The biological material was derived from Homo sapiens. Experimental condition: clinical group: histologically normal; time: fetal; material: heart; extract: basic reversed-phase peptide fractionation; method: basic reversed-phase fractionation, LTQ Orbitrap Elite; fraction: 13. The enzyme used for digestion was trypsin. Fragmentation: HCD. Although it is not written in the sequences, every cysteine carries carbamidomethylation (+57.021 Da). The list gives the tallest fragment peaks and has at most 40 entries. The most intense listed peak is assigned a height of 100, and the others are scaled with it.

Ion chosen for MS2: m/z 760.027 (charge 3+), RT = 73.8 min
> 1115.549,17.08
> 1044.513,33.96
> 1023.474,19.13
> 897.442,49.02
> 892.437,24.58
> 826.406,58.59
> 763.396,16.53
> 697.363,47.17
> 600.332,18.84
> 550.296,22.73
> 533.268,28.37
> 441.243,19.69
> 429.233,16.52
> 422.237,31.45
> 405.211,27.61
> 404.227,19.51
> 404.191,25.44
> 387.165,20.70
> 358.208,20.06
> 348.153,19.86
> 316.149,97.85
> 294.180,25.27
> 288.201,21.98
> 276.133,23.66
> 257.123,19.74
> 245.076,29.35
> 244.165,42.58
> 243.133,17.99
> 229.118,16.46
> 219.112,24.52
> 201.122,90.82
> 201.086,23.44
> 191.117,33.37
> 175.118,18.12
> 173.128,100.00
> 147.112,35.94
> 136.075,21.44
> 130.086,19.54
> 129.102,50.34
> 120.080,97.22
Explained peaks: 173.128 is a2, 316.149 is b3, 120.080 is Imm-F, 201.122 is b2, 826.406 is y6, 129.102 is y1-H2O, 897.442 is y7, 697.363 is y5, 147.112 is y1, 1044.513 is y8, 191.117 is internal AF-CO, 422.237 is y3, 245.076 is internal DE, 533.268 is y4-NH3, 405.211 is y3-NH3, 404.191 is internal FQQ, 294.180 is y2, 219.112 is internal AF, 276.133 is internal FQ, 201.086 is internal EA, 550.296 is y4, 348.153 is internal EAF, 257.123 is internal QQ, 130.086 is y1-NH3, 404.227 is y3-H2O, 1115.549 is y9, 429.233 is b4, 229.118 is internal LD
Leading candidate: SLDLSGQAFDEAFAEFQQFK
Confidence in the match: 0.99
PTMs: none
Chemical formula: C104H148N24O34
Calculated mass: 2277.0590 Da
Bond coverage: 12 of 19
Source protein: Myomesin-2 (MYOM2, P54296)
Position in protein: 1315-1334
Observed mass: 2277.059 Da